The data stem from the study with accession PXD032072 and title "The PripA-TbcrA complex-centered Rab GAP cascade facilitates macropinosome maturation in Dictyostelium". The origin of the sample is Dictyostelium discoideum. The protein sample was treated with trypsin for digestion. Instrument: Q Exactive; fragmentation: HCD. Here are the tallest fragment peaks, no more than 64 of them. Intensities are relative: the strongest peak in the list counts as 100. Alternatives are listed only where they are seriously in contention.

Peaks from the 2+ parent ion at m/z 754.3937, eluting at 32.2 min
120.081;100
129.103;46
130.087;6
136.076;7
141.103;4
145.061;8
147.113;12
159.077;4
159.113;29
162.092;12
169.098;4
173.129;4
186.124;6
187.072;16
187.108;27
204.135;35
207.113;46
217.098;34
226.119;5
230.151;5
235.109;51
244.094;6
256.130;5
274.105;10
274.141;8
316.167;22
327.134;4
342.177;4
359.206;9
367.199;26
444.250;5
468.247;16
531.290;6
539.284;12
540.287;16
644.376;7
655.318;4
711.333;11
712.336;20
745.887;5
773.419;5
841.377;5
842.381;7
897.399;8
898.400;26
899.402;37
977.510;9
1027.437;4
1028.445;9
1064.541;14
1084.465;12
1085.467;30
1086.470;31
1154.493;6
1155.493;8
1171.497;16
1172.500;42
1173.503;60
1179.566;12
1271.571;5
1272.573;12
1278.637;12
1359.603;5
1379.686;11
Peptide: KTVDSGFELATPSR
Confidence: confident, 98%
Mods: none
Chemical formula: C65H106N18O23
Theoretical neutral mass: 1506.7678 Da
Share of listed intensity explained: 19%
Bond coverage: 8 of 13
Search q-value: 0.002
Source protein: PH domain-containing protein DDB_G0275795 (DDB_G0275795, Q1ZXL0)
Protein positions: 179-192
Organism: Dictyostelium discoideum
Observed mass: 1506.773 Da
Stretches of unproven order: S5-F7, A10-T11, P12-R14
Matched peaks:
120.081;100 = imm F
129.103;46 = unassigned
130.087;6 = unassigned
136.076;7 = unassigned
141.103;4 = unassigned
145.061;8 = unassigned
147.113;12 = unassigned
159.077;4 = unassigned
159.113;29 = unassigned
162.092;12 = unassigned
169.098;4 = unassigned
173.129;4 = unassigned
186.124;6 = unassigned
187.072;16 = unassigned
187.108;27 = unassigned
204.135;35 = unassigned
207.113;46 = unassigned
217.098;34 = unassigned
226.119;5 = unassigned
230.151;5 = b2
235.109;51 = unassigned
244.094;6 = unassigned
256.130;5 = unassigned
274.105;10 = unassigned
274.141;8 = unassigned
316.167;22 = unassigned
327.134;4 = unassigned
342.177;4 = y3-NH3
359.206;9 = y3
367.199;26 = unassigned
444.250;5 = b4
468.247;16 = unassigned
531.290;6 = y5
539.284;12 = unassigned
540.287;16 = unassigned
644.376;7 = y6
655.318;4 = unassigned
711.333;11 = unassigned
712.336;20 = unassigned
745.887;5 = precursor-NH3(2+)
773.419;5 = y7
841.377;5 = unassigned
842.381;7 = unassigned
897.399;8 = unassigned
898.400;26 = unassigned
899.402;37 = unassigned
977.510;9 = unassigned
1027.437;4 = unassigned
1028.445;9 = unassigned
1064.541;14 = y10
1084.465;12 = unassigned
1085.467;30 = unassigned
1086.470;31 = unassigned
1154.493;6 = unassigned
1155.493;8 = unassigned
1171.497;16 = unassigned
1172.500;42 = unassigned
1173.503;60 = unassigned
1179.566;12 = y11
1271.571;5 = unassigned
1272.573;12 = unassigned
1278.637;12 = y12
1359.603;5 = unassigned
1379.686;11 = y13